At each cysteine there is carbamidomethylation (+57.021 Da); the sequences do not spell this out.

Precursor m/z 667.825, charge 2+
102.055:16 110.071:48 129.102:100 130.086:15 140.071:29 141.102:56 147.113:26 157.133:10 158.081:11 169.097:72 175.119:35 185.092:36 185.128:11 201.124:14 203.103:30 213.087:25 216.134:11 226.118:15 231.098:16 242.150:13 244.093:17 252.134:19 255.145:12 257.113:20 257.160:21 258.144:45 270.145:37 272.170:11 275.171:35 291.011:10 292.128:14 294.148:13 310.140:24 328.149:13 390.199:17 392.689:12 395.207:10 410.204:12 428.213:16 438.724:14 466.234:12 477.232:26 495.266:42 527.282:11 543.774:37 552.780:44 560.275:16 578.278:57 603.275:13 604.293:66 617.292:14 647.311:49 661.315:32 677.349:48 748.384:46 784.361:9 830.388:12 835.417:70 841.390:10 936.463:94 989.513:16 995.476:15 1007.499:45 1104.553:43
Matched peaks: {"a1": 102.06, "y1-H2O": 129.10, "y1-NH3": 130.09, "int. PA-CO": 141.10, "y1": 147.11, "int. PA": 169.10, "int. VT": 201.12, "a2": 203.10, "b2-H2O": 213.09, "b2": 231.10, "int. DQ": 244.09, "int. TPA-H2O": 252.13, "y2-H2O": 257.16, "y2-NH3": 258.14, "int. TPA": 270.15, "y2": 275.17, "b3-H2O": 310.14, "b3": 328.15, "y3": 390.20, "int. PATSA": 428.21, "y4": 477.23, "int. PATSAV": 527.28, "y11-H2O++": 543.77, "y11++": 552.78, "y5": 578.28, "y6": 677.35, "y7": 748.38, "y8": 835.42, "y9": 936.46, "y10": 1007.50, "y11": 1104.55}
Peptide call: ETPATSAVTSDQK
Confidence: 99%
Elemental formula: C54H91N15O24 | Theoretical neutral mass: 1333.6361 Da | Backbone bonds with an ion: 11 of 12 | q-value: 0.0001 | Protein match: Protein FAM234B (FAM234B, A2RU67) | Position in protein: 479-491 | Stretches of unproven order: E1-T2

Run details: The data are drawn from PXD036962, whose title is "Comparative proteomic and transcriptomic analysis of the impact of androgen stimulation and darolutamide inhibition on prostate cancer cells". In terms of species, the sample is from Homo sapiens. The sample: strain: VCaP; material: prostate cancer cell line. Protease: trypsin. The measurements used Q Exactive Plus as the mass spectrometer and HCD for fragmentation.